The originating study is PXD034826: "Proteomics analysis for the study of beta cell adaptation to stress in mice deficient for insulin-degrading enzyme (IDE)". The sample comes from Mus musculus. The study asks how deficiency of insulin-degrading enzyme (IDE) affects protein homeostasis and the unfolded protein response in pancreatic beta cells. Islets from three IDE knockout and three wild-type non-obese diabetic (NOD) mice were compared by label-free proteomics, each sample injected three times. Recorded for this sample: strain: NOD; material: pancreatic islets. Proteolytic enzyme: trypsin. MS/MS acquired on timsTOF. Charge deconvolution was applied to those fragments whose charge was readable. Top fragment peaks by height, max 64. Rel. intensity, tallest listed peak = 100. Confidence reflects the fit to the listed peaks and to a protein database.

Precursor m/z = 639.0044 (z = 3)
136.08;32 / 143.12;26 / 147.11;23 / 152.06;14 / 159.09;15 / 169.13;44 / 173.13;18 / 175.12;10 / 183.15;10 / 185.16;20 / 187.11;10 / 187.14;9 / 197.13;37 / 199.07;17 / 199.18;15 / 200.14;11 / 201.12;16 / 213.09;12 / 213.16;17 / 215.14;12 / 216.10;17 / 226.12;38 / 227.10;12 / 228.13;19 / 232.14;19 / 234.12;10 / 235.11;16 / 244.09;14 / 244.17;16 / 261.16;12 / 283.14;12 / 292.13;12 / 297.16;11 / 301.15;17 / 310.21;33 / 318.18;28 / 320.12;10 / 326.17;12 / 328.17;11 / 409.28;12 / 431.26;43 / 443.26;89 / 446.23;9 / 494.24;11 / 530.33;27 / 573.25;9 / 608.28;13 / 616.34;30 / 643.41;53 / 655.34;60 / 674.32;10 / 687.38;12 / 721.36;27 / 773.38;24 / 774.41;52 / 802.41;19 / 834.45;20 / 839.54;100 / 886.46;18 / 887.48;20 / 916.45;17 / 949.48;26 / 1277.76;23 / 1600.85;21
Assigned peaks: y1 = 147.11; b3-NH3++ = 216.10; b2-H2O = 283.14; internal PAQ = 297.16; b2 = 301.15; internal PEV = 326.17; y6++ = 328.17; y4 = 443.26; y6 = 655.34; b5 = 674.32; b6 = 773.38; y7 = 802.41; b7 = 886.46; y8 = 916.45
Shortlist:
1. (cam)-DKFPEVIINFPDPAQK [toss-up]
2. DK(cam)FPEVIINFPDPAQK [long shot]